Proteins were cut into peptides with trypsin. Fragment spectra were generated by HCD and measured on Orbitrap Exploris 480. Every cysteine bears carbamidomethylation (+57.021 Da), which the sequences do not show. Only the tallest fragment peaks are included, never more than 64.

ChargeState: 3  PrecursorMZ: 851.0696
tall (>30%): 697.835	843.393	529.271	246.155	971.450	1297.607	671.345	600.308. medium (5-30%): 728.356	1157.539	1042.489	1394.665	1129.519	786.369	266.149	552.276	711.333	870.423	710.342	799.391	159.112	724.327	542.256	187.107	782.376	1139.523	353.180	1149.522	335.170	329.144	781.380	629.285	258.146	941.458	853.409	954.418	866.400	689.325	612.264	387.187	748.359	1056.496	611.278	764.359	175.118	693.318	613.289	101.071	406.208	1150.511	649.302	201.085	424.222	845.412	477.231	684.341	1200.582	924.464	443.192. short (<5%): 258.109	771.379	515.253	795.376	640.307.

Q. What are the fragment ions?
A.
175.12: y1
246.16: y2
529.27: y5
600.31: y6
671.35: y7
786.37: y8
843.39: y9
971.45: y10
1042.49: y11
1129.52: y12
1297.61: y14
1394.67: y15
697.84: y15^2
748.36: y16^2
187.11: b2
258.15: b3
387.19: b4
629.29: b6
728.36: b7
799.39: b8
870.42: b9
941.46: b10
1056.50: b11
1157.54: b12
954.42: y10-NH3
640.31: y14-H2O^2
689.33: y15-NH3^2
611.28: b6-H2O
612.26: b6-NH3
710.34: b7-H2O
711.33: b7-NH3
781.38: b8-H2O
853.41: b9-NH3
1139.52: b12-H2O
159.11: a2
201.09: internal AE
258.11: internal EQ
266.15: internal PPA
329.14: internal AEQ
353.18: internal PPAS
552.28: internal PPASAQ
101.07: imm(Q)

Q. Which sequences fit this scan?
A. SVAEQNVAAADTPPASAQGDAAPADAR, near certain

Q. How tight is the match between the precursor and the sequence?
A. The error is -3.0 ppm relative to the theoretical m/z of 851.0722.

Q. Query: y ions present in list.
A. y1, y2, y5, y6, y7, y8, y9, y10, y11, y12, y14, y15 and y16.

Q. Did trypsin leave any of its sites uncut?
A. It has none.